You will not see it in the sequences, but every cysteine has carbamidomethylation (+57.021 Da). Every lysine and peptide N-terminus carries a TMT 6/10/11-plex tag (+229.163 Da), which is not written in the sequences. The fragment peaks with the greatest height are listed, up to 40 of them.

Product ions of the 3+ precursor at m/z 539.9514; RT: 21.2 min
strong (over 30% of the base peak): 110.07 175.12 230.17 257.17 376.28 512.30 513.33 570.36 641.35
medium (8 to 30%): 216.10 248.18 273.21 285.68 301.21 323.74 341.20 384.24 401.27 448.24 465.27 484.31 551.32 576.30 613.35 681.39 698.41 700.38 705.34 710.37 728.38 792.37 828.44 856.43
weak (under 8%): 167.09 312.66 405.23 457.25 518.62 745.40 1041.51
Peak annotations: 376.28 is y1 | 513.33 is y2 | 257.17 is y2^2 | 570.36 is y3 | 285.68 is y3^2 | 698.41 is y4 | 457.25 is y6^2 | 301.21 is b1 | 448.24 is b2 | 576.30 is b3 | 705.34 is b4 | 792.37 is b5 | 681.39 is y4-NH3 | 341.20 is y4-NH3^2 | 405.23 is y5-NH3^2 | 384.24 is b2-CH4SO | 512.30 is b3-CH4SO | 641.35 is b4-CH4SO | 728.38 is b5-CH4SO | 856.43 is b6-CH4SO | 1041.51 is b8-CH4SO | 273.21 is a1 | 518.62 is precursor-CH4SO^3 | 216.10 is internal SQ | 110.07 is immonium H | 230.17 is cleaved tag
Possible sequences:
1) AM[Oxidation]QESQQGHK (99%)
Elemental formula: C61[13C]8H114N18[15N]2O22S; Intensity explained: 81%; Source protein: SH3 and multiple ankyrin repeat domains protein 2 (Shank2, Q80Z38); Taxon: Mus musculus; Observed mass: 1616.832 Da; Order not fixed by the main ion series: none

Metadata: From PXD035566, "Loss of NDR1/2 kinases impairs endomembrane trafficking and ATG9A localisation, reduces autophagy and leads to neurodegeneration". The sample was obtained from Mus musculus. Recorded for this sample: strain: C57BL/6J background; material: hippocampus; time: postnatal day 20; extract: total proteome (phospho-enrichment flow-through), high-pH reversed-phase fraction; tmt mix: 5 control and 5 Ndr1/2 double knockout hippocampi; fraction: high-pH fraction 4. Protease used: trypsin. Spectra were recorded on Orbitrap Eclipse using HCD fragmentation.